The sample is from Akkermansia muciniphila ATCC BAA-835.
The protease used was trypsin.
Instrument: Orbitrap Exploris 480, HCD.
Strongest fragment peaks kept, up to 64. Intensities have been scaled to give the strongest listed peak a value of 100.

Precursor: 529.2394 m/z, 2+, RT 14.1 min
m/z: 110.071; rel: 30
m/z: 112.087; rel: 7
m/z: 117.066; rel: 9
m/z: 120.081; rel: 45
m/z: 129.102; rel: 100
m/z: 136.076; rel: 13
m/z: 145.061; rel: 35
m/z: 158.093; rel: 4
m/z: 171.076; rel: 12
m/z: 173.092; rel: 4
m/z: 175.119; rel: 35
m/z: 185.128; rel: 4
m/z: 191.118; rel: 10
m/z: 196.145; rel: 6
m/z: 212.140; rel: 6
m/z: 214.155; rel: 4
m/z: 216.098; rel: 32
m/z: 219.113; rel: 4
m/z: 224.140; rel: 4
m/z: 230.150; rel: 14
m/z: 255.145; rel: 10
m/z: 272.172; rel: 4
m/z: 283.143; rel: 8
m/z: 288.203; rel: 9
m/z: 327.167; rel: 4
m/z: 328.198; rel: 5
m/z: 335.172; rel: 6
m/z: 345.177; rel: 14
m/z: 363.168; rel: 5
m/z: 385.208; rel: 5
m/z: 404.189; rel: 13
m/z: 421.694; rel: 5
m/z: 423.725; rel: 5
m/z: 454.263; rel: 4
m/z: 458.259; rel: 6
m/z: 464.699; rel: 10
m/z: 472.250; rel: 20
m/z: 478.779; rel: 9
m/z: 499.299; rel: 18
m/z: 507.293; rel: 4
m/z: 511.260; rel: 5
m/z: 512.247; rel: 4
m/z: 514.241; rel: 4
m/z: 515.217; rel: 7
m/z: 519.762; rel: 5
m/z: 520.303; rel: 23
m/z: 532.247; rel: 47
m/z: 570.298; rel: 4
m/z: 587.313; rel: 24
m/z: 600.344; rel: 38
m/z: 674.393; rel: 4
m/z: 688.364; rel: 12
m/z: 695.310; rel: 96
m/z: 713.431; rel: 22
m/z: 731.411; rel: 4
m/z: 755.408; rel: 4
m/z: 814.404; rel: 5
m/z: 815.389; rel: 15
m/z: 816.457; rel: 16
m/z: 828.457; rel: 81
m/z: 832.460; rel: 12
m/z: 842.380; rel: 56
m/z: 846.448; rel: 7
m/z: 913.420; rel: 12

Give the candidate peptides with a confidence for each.
SGAFYQNDR - 0.99

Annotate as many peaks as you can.
imm. R-NH3 = 112.087, a2+ = 117.066, imm. F = 120.081, imm. Y = 136.076, b2+ = 145.061, y1-NH3+ = 158.093, y1+ = 175.119, b3+ = 216.098, a4+ = 335.172, b4+ = 363.168, y3+ = 404.189, y6++ = 421.694, y4-H2O+ = 514.241, y4-NH3+ = 515.217, y4+ = 532.247, y5+ = 695.310, y6+ = 842.380, y7+ = 913.420
Probable second peptide in the scan: TKDITGGLPR, 2+, precursor 529.31. Ions: b2+ = 230.150, y2+ = 272.172, b3+ = 345.177, b4+ = 458.259, y5+ = 499.299, y6+ = 600.344, y7+ = 713.431, y8+ = 828.457